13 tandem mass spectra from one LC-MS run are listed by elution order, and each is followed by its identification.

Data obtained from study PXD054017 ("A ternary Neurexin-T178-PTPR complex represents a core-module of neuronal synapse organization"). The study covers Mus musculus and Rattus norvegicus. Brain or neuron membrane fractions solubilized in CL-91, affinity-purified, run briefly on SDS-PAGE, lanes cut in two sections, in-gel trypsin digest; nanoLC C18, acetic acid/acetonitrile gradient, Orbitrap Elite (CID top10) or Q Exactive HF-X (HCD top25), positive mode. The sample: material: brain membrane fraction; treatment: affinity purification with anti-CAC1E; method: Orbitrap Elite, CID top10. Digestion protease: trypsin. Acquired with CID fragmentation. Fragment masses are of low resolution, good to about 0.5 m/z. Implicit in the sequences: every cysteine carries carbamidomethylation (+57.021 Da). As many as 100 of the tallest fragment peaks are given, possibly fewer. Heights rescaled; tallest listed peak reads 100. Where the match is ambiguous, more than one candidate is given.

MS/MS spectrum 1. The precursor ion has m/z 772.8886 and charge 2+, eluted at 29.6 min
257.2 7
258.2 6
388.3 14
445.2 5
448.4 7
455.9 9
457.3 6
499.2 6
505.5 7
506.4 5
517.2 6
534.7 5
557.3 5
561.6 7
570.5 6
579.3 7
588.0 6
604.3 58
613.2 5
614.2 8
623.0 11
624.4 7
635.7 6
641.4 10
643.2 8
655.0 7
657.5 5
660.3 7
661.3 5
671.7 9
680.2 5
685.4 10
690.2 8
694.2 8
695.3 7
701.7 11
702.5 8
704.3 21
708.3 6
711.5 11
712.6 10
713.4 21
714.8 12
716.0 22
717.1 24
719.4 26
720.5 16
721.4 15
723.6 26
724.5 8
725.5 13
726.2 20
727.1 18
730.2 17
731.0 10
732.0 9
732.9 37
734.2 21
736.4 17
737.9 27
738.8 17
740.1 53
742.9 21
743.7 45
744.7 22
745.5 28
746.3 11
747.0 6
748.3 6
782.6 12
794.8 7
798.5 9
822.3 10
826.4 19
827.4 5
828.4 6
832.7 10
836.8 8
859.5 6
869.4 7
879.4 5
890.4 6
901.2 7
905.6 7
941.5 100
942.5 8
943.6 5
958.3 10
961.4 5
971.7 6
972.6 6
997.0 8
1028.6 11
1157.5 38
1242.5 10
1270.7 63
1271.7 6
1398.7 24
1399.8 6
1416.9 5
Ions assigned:
257.2 y2-H2O
388.3 y3
457.3 b5
499.2 y4-H2O
517.2 y4
557.3 a6
604.3 y5
623.0 y10^2+
685.4 a7
713.4 b7
716.0 y12^2+
719.4 y6
720.5 y6 13C
798.5 a8
826.4 b8
827.4 b8 13C
941.5 b9
1028.6 b10
1157.5 b11
1270.7 b12
1271.7 b12 13C
1398.7 b13
1399.8 b13 13C
Sequences that fit:
* GGADRQQLDSELQK 0.99
Measured neutral mass: 1543.763 Da
Order taken from the database: A3-D4

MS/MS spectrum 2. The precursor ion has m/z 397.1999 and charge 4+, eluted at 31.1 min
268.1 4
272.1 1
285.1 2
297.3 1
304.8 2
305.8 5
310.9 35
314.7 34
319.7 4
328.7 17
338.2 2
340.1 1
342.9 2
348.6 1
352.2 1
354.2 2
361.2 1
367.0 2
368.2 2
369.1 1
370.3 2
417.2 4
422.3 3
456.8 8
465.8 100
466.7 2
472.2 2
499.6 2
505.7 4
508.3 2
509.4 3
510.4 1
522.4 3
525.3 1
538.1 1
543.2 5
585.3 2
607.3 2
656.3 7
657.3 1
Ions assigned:
268.1 b3-NH3
310.9 y8^3+
328.7 b6^2+
417.2 y7^2+
465.8 y8^2+
522.4 y9^2+
543.2 b5
656.3 b6
657.3 b6 13C
Sequences that fit:
* AGREELPSAHESFR 0.99
Measured neutral mass: 1584.770 Da
Order taken from the database: A1-E5, S8-R14

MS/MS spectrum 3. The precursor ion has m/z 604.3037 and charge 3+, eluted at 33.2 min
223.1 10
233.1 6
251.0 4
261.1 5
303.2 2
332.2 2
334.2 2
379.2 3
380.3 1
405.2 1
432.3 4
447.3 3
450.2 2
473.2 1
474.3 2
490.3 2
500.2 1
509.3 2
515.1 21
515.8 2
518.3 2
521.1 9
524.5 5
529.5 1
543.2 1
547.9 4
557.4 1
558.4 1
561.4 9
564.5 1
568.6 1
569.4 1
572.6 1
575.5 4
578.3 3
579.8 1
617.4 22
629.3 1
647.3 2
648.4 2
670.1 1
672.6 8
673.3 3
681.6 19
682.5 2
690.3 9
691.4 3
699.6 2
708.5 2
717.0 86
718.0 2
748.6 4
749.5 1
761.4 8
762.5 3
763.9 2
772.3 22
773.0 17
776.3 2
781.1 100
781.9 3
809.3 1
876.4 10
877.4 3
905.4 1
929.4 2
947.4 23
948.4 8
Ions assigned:
223.1 a2
233.1 b2-H2O
251.0 b2
379.2 b3
515.1 y15-H2O^3+ or y10-H2O^2+
521.1 y15^3+
524.5 y10^2+
578.3 b5
617.4 y12^2+
672.6 y13-H2O^2+ or y13-NH3^2+
681.6 y13^2+
717.0 y14^2+
772.3 y15-H2O^2+ or y15-NH3^2+
781.1 y15^2+
Sequences that fit:
* SYQAQGEGEISLSKGEK 0.90
Measured neutral mass: 1809.889 Da
Order taken from the database: S1-Y2, G6-E7, G8-K17

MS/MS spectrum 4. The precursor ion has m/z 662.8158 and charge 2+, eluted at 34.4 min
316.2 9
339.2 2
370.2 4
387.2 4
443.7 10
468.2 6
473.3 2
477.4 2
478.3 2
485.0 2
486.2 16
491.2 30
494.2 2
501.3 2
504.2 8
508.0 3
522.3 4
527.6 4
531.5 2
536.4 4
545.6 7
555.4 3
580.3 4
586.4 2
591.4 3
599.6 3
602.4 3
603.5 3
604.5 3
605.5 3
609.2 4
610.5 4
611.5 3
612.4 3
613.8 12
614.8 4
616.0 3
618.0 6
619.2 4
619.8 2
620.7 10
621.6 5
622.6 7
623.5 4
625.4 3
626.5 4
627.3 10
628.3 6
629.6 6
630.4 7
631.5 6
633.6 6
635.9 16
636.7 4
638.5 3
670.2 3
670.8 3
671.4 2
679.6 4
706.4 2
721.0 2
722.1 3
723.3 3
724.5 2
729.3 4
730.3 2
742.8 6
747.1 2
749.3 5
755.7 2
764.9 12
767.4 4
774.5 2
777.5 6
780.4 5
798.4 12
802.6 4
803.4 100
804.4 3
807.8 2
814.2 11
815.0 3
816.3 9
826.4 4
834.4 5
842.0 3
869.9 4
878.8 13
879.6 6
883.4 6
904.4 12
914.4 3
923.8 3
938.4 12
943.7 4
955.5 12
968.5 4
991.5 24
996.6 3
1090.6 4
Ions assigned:
316.2 b3-H2O
443.7 y8-H2O^2+
491.2 y4
504.2 b5-H2O
522.3 b5
803.4 y7
804.4 y7 13C
816.3 b8-H2O
834.4 b8
904.4 y8
914.4 b9-NH3
991.5 y9
1090.6 y10
Sequences that fit:
* FSVSTPSQPSCK 0.99
Measured neutral mass: 1323.617 Da
Order taken from the database: F1-S2, P6-Q8, P9-K12

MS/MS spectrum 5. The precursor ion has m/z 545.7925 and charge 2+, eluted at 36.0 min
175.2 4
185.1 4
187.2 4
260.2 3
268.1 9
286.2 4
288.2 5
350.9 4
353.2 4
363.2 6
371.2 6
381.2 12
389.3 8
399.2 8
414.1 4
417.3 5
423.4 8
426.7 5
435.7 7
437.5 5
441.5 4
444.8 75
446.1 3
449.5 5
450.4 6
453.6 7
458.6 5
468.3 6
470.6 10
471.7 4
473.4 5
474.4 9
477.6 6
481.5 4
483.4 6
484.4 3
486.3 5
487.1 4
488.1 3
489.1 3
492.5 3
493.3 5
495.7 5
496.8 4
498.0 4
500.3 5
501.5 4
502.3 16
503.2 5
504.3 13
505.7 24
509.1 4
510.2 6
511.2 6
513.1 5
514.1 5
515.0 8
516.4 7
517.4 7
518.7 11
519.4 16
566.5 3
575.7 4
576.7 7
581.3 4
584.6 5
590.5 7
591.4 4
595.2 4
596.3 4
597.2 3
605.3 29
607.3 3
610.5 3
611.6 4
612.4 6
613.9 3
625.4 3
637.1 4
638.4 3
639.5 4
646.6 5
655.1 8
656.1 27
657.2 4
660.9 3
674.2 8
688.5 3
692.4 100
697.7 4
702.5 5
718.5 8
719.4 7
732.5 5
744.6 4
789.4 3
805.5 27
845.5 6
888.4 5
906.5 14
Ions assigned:
175.2 y1
185.1 b2
268.1 b3-H2O
286.2 b3
288.2 y2
381.2 b4-H2O
389.3 y3
399.2 b4
444.8 y8-H2O^2+
468.3 b5-H2O
502.3 y9^2+
504.3 y4
605.3 y5
692.4 y6
805.5 y7
906.5 y8
Sequences that fit:
* SPTLSTDTLR 0.99
Measured neutral mass: 1089.570 Da
Order taken from the database: none

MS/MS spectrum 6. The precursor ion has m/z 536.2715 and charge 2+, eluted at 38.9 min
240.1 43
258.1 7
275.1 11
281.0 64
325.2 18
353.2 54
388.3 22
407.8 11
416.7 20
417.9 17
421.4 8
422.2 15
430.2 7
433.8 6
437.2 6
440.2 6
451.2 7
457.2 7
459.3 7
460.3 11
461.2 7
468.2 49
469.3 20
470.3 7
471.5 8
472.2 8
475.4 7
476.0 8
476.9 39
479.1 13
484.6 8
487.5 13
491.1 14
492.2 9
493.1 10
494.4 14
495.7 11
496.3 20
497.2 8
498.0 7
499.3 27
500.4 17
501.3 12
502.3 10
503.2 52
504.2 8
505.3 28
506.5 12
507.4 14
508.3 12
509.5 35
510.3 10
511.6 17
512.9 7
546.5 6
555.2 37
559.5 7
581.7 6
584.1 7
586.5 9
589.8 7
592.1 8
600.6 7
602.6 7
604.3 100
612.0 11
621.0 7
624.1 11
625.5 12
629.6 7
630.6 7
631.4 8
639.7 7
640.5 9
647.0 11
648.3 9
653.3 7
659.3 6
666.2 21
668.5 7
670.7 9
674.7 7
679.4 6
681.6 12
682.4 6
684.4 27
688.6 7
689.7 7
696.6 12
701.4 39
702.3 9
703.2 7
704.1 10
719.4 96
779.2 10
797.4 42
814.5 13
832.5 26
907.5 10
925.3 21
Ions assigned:
240.1 b2
258.1 y2-NH3
275.1 y2
325.2 a3
353.2 b3
388.3 y3
416.7 y7^2+
440.2 a4
451.2 b4-NH3
468.2 b4
469.3 b4 13C
499.3 y4-H2O
555.2 b5
604.3 y5
666.2 b6-H2O
684.4 b6
719.4 y6
797.4 b7
832.5 y7
907.5 b8-H2O
Sequences that fit:
* [Gln->pyro-Glu]-QQLDSELQK 0.99
Measured neutral mass: 1070.528 Da
Order taken from the database: Q1-Q2, Q8-K9

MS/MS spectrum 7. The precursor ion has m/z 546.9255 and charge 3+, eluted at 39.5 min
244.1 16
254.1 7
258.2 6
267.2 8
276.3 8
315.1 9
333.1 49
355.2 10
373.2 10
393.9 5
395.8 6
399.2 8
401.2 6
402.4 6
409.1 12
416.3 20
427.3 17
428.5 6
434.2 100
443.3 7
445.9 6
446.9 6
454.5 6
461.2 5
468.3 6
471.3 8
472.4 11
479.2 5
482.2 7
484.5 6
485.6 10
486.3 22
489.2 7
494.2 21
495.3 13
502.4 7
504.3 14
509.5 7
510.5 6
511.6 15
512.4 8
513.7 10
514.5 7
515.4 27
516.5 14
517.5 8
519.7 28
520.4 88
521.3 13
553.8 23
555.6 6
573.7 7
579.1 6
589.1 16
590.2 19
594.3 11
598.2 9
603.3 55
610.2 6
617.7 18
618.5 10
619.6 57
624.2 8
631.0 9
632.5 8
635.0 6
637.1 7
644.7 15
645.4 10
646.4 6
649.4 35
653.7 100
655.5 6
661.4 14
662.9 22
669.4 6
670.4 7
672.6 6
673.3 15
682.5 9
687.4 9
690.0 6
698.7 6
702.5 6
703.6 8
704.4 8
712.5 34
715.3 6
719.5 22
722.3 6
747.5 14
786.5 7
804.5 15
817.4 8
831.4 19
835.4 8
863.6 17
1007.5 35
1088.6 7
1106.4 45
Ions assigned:
276.3 y2
315.1 y3-H2O
333.1 y3
416.3 y4-H2O
434.2 y4
461.2 b5
504.3 b11^2+
553.8 b12^2+
590.2 y12^2+
594.3 b13-H2O^2+
603.3 b13^2+
653.7 b14^2+
673.3 b15-H2O^2+
682.5 b15^2+
722.3 b8
747.5 y7
804.5 y8
835.4 b9
1007.5 b11
1106.4 b12
Sequences that fit:
* SGDNSSSSLGDVVTGTR 0.99
Measured neutral mass: 1637.755 Da
Order taken from the database: S1-S5, T16-R17

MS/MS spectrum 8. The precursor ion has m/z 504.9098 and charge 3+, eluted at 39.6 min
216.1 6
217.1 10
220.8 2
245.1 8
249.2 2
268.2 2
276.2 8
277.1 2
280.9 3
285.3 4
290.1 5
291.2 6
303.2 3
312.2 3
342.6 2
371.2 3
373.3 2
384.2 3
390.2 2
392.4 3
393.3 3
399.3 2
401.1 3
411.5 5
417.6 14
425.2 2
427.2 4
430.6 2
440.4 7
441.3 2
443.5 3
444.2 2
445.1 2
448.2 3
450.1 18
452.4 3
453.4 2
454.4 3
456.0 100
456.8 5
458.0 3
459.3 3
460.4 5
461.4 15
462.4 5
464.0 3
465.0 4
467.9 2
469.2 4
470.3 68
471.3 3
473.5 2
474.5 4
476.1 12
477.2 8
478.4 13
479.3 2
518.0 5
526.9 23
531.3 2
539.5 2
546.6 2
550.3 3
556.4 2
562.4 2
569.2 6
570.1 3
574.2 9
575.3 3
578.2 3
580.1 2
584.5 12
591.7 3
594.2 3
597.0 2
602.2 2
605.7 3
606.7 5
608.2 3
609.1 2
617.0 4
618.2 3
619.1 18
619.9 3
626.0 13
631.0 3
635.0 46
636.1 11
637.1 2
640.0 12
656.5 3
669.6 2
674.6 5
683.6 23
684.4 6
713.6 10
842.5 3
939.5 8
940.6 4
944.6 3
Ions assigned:
217.1 a2
245.1 b2
303.2 y2
440.4 y3
441.3 y3 13C
456.0 y12^3+
461.4 b4 or y8-H2O^2+
470.3 y8^2+
526.9 y9^2+
574.2 b5
575.3 b5 13C
584.5 y10^2+
626.0 y11-H2O^2+
635.0 y11^2+
683.6 y12^2+
842.5 y7
939.5 y8
940.6 y8 13C
944.6 b9
Sequences that fit:
* FPTDLPGTDEHQR 0.99
Measured neutral mass: 1511.708 Da
Order taken from the database: G7-D9, Q12-R13

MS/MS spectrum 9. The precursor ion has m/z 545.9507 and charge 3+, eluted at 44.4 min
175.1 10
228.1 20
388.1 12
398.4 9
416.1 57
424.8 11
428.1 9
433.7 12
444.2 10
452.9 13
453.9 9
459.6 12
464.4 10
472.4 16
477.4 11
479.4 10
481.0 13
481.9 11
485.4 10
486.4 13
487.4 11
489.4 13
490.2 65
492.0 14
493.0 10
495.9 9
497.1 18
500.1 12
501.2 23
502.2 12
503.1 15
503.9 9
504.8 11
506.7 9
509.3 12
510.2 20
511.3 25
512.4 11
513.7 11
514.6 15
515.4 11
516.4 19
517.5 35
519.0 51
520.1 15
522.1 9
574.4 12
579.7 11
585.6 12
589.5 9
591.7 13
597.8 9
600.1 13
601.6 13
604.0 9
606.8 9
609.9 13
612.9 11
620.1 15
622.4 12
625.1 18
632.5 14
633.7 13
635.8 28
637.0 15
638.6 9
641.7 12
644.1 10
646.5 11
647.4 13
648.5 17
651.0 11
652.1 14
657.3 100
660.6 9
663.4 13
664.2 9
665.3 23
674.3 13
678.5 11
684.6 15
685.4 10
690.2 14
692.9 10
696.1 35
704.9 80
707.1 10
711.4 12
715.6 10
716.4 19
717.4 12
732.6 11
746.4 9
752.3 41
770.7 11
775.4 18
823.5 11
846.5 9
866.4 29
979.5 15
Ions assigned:
228.1 b2
416.1 y4
433.7 b9^2+ or y8-H2O^2+
486.4 y9^2+
490.2 b10^2+
497.1 b5
657.3 y6
665.3 b7
704.9 y14^2+
752.3 b8
866.4 b9 or y8-H2O
979.5 b10
Sequences that fit:
* VQPDGPASNLLQPGDK 0.99
Measured neutral mass: 1634.830 Da
Order taken from the database: V1-Q2, P3-G5, P6-A7, N9-L10, L11-Q12, P13-K16

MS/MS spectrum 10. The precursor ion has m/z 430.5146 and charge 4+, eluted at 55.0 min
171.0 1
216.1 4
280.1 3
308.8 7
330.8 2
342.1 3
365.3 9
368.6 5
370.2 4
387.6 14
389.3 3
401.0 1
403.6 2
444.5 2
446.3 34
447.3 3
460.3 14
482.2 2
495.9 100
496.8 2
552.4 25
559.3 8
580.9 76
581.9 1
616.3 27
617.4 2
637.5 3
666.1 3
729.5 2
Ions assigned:
280.1 y5^2+
308.8 y6^2+
365.3 y7^2+
387.6 b11^3+
389.3 y3
446.3 y4
447.3 y4 13C
460.3 b8^2+
495.9 b9^2+
552.4 b10^2+
559.3 y5
580.9 b11^2+
616.3 y6
617.4 y6 13C
637.5 b12^2+
666.1 b13^2+
729.5 y7
Sequences that fit:
* RPRPIEGLALGLGLEK 0.99
Measured neutral mass: 1718.029 Da
Order taken from the database: R1-L8, L14-K16

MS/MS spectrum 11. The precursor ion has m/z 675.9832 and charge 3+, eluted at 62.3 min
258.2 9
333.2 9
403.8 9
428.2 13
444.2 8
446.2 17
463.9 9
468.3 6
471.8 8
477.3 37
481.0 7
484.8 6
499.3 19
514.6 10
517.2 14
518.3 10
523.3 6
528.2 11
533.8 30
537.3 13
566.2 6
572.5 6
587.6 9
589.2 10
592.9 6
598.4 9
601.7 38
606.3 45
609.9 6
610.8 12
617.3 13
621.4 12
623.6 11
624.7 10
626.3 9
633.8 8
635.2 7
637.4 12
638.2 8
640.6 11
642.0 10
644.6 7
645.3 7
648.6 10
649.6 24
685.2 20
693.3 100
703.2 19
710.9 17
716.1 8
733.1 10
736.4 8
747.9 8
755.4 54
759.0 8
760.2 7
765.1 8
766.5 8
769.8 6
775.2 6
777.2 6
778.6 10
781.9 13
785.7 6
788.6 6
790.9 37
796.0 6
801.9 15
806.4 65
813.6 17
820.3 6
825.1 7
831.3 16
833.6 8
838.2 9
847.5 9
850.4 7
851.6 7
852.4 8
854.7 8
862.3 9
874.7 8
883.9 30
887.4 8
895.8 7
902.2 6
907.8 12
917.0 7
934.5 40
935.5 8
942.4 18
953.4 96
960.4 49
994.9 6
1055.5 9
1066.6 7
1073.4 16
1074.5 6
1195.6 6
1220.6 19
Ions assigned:
333.2 y3
403.8 y7^2+
428.2 b5-H2O or y4-H2O
446.2 y4
471.8 b9-H2O^2+
477.3 y8^2+
517.2 b6
528.2 b10-H2O^2+
533.8 y9^2+
537.3 b10^2+
589.2 y5-NH3 or y10-H2O^2+
598.4 y10^2+
601.7 b11-H2O^2+
606.3 y5
610.8 b11^2+
685.2 b7-H2O
693.3 y6
703.2 b7
710.9 b13^2+
755.4 y12^2+
781.9 b14-H2O^2+ or y13-H2O^2+
790.9 y13^2+ or b14^2+
806.4 y7
831.3 b8
847.5 b15^2+
883.9 y15^2+
934.5 y16^2+
942.4 b9-H2O
953.4 y8
960.4 b9
1055.5 b10-H2O
1066.6 y9
1195.6 y10
1220.6 b11
Sequences that fit:
* SATGEAWQEIM[Oxidation]LSCLGEK 0.99
Measured neutral mass: 2024.928 Da
Order taken from the database: S1-A2, G4-A6, G16-K18

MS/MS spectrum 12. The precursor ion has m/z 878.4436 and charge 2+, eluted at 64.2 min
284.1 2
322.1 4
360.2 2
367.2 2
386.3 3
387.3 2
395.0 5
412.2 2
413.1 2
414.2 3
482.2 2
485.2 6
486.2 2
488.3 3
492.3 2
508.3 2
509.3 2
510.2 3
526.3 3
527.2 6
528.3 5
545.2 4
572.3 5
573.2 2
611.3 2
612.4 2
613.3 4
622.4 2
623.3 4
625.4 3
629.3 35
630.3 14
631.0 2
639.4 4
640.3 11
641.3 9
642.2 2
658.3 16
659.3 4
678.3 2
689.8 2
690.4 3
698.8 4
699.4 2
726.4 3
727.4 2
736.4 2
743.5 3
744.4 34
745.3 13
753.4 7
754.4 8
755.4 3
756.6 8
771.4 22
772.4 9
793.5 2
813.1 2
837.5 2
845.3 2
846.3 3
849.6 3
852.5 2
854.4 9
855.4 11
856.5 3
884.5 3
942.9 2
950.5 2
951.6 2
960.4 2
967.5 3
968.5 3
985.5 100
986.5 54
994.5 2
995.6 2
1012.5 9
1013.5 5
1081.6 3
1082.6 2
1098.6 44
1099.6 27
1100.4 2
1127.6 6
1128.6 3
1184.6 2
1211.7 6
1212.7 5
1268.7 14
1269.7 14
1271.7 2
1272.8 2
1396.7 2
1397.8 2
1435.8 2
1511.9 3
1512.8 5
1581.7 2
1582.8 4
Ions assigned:
322.1 y2
360.2 b3
485.2 y3
486.2 y3 13C
488.3 b4
527.2 b5-H2O
545.2 b5
572.3 y4
573.2 y4 13C
612.4 y5-NH3
629.3 y5
630.3 y5 13C
640.3 b6-H2O
658.3 b6
659.3 b6 13C
726.4 y6-H2O
743.5 a7
744.4 y6
745.3 y6 13C
753.4 b7-H2O
754.4 b7-NH3
755.4 b7-NH3 13C
756.6 y13^2+
771.4 b7
772.4 b7 13C
813.1 y14^2+
854.4 y7-H2O
855.4 y7-NH3
856.5 y7-NH3 13C
884.5 b8
967.5 y8-H2O
968.5 y8-NH3
985.5 y8
986.5 y8 13C
994.5 b9-H2O
1012.5 b9
1013.5 b9 13C
1081.6 y9-NH3
1082.6 y9-NH3 13C
1098.6 y9
1099.6 y9 13C
1127.6 b10
1128.6 b10 13C
1184.6 b11
1211.7 y10
1212.7 y10 13C
1268.7 y11
1271.7 b12
1272.8 b12 13C
1396.7 y12
1397.8 y12 13C
1511.9 y13
1581.7 b14
Sequences that fit:
* MIDQGLILQDGSYFR 0.99
Measured neutral mass: 1754.873 Da
Order taken from the database: none

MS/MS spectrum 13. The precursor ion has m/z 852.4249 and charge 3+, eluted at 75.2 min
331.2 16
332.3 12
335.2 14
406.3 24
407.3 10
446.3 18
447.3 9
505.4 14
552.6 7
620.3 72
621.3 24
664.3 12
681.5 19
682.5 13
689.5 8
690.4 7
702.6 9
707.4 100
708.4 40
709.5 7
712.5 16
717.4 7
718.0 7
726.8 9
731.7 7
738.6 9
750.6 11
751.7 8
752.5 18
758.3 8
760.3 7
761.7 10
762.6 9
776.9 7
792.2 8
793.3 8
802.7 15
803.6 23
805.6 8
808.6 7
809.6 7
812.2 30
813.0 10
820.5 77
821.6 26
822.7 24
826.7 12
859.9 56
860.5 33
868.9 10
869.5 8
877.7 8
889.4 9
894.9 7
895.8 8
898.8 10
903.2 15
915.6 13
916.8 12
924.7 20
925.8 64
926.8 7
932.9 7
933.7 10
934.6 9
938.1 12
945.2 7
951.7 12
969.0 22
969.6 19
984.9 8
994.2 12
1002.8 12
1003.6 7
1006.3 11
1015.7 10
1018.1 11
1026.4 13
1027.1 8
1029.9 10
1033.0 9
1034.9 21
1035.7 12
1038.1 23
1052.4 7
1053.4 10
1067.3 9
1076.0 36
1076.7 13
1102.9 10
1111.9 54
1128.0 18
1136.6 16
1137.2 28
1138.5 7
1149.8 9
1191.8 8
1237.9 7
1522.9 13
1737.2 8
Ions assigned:
335.2 y2
406.3 y3
505.4 y4
620.3 y5
621.3 y5 13C
681.5 b7
707.4 y6
708.4 y6 13C
752.5 b14-H2O^2+
761.7 b14^2+
812.2 b15^2+
820.5 y7
821.6 y7 13C
915.6 b9 or y8-H2O
933.7 y8
938.1 y16^2+
1002.8 y17^2+
1026.4 b19^2+
1038.1 y18^2+
1076.0 b20^2+
1149.8 b11
Sequences that fit:
* GNLPVAESFSFCLVTLLSDVACR 0.90
Measured neutral mass: 2554.253 Da
Order taken from the database: G1-V5, S8-F11, C12-V14, C22-R23